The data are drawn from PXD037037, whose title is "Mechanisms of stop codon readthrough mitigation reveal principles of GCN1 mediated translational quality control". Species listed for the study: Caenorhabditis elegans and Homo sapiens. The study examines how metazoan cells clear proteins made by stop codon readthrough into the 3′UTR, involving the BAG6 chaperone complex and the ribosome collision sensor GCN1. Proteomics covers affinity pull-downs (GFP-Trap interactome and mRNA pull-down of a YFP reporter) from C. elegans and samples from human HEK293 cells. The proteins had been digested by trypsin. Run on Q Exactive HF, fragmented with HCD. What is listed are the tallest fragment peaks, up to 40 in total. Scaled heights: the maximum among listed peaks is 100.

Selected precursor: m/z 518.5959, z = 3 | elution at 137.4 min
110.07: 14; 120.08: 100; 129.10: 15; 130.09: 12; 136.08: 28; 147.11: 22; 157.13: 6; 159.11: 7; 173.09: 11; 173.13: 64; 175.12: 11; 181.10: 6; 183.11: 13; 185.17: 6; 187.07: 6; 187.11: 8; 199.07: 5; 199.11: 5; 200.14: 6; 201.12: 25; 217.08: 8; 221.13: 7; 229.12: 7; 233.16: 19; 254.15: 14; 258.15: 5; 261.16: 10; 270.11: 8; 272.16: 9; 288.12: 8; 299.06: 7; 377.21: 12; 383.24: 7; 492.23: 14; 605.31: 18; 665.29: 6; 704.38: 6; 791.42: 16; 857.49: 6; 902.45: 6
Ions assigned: 147.11 is y1, 377.21 is y3, 492.23 is y4, 605.31 is y5, 704.38 is y6, 791.42 is y7, 201.12 is b2, 272.16 is b3, 129.10 is y1-H2O, 130.09 is y1-NH3, 258.15 is y2-H2O, 902.45 is y8-NH3, 183.11 is b2-H2O, 254.15 is b3-H2O, 173.13 is a2, 159.11 is internal SV-CO, 187.07 is internal AD, 187.11 is internal SV, 199.07 is internal DT-H2O, 217.08 is internal DT, 229.12 is internal ID, 270.11 is internal ADT-H2O, 288.12 is internal ADT, 120.08 is Imm-F
Rank 1: SLADTFQSVIDTEK
Match probability: 99%
Modifications: none
Formula: C67H108N16O26
Intensity explained: 73%
Backbone bonds with an ion: 8 of 13
From protein: Lysosome-Related Organelle protein (lro-1, Q23179)
Neutral mass: 1552.766 Da